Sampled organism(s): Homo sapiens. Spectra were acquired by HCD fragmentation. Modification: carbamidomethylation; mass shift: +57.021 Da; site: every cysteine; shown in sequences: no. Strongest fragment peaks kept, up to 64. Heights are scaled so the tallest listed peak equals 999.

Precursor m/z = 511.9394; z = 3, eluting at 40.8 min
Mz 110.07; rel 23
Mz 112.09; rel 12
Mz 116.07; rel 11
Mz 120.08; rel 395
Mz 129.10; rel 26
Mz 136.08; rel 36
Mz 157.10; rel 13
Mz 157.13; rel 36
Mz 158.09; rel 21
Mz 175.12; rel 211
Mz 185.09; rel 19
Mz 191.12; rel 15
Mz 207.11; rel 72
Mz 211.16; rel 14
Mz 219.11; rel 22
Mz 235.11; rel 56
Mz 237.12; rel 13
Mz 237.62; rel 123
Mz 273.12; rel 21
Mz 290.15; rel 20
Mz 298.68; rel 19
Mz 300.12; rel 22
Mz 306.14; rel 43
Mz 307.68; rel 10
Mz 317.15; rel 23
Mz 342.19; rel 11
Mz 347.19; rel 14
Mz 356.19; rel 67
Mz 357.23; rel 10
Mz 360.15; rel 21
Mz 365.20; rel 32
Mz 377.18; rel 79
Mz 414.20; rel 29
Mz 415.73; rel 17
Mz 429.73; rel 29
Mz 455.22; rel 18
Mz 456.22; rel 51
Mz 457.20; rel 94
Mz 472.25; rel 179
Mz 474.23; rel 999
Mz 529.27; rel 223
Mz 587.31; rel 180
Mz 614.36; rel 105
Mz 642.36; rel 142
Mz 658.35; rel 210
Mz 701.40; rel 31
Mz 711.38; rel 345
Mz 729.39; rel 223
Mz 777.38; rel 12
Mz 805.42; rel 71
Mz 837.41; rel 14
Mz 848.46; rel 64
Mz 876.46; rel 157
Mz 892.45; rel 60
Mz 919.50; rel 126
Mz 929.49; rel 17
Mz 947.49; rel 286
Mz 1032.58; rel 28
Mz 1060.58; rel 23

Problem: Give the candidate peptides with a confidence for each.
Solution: RVTDGISFAIPSDR
Posterior probability: 99%

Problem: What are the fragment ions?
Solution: 112.09 -> Imm-R-NH3 | 120.08 -> b2-NH3++ | 157.10 -> int PS-CO | 158.09 -> y1-NH3+ | 175.12 -> y1+ | 185.09 -> int PS | 191.12 -> int FA-CO | 207.11 -> int SF-CO | 219.11 -> int FA | 235.11 -> int SF | 237.62 -> y4++ | 273.12 -> y2-NH3+ | 290.15 -> y2+ | 300.12 -> int PSD | 306.14 -> int SFA | 356.19 -> b7-H2O++ | 357.23 -> b3+ | 360.15 -> y3-NH3+ | 365.20 -> b7++ | 377.18 -> y3+ | 429.73 -> b8-H2O++ | 455.22 -> b4-NH3+ | 456.22 -> y4-H2O+ | 457.20 -> y4-NH3+ | 472.25 -> b4+ | 474.23 -> y4+ | 529.27 -> b5+ | 587.31 -> y5+ | 614.36 -> a6+ | 642.36 -> b6+ | 658.35 -> y6+ | 701.40 -> a7+ | 711.38 -> b7-H2O+ | 729.39 -> b7+ | 805.42 -> y7+ | 848.46 -> a8+ | 876.46 -> b8+ | 892.45 -> y8+ | 919.50 -> a9+ | 929.49 -> b9-H2O+ | 947.49 -> b9+ | 1032.58 -> a10+ | 1060.58 -> b10+